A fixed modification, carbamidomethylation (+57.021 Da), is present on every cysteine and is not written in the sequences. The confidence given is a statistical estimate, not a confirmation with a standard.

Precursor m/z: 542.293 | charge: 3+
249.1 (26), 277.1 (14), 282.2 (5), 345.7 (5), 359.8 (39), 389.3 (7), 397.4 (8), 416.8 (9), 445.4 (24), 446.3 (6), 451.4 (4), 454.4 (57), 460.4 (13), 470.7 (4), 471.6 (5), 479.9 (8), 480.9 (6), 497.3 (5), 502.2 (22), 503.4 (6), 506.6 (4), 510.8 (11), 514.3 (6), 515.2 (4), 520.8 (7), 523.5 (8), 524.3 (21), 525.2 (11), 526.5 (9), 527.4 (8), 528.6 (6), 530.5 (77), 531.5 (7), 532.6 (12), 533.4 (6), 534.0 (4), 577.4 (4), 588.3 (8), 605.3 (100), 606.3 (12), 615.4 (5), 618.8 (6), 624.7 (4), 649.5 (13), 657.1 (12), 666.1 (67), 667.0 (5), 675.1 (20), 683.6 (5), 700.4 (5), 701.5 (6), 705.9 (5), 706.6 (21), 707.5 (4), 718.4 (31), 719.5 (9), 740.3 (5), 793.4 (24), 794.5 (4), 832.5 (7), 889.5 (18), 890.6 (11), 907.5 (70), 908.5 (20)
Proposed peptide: M(diox)LTNLINSGFILEK
Estimated confidence: fairly high, 85%
Calculated mass: 1623.8542 Da | Explained intensity: 61% | Backbone bonds with an ion: 8 of 13 | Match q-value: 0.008 | Neutral mass: 1623.857 Da
Ions assigned: {"b_5": 605.3, "y_8": 907.5, "y_8++": 454.4, "b_6++": 359.8, "b_6": 718.4, "a_2": 249.1, "y_8-H2O++": 445.4, "y_7": 793.4, "y_4": 502.2, "y_12++": 675.1, "y_8 iso1": 908.5, "y_8-H2O": 889.5, "b_2": 277.1, "b_8++": 460.4, "y_5": 649.5, "b_5 iso1": 606.3, "y_8-H2O iso1": 890.6, "y_9++": 510.8, "b_6 iso1": 719.5, "b_7++": 416.8, "y_7++": 397.4, "b_5-NH3": 588.3, "y_3": 389.3, "b_7": 832.5, "y_4 iso1": 503.4, "b_11++": 618.8, "b_6-H2O": 700.4, "y_7 iso1": 794.5}

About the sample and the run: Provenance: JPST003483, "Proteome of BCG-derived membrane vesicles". Species of origin: Mycobacterium tuberculosis variant bovis BCG. The proteomes of membrane vesicles (extracellular vesicles) from Mycobacterium bovis BCG were compared between two culture conditions: static culture in Sauton's medium, used for vaccine production, and planktonic culture in Mueller-Hinton II broth. Two samples came from each condition. The sample: strain: BCG; material: membrane vesicles; extract: SDS-PAGE in-gel tryptic digest. The enzyme used for digestion was trypsin. The experiment used LTQ Orbitrap Velos Pro as its mass spectrometer. Fragment tolerance: 0.5 m/z.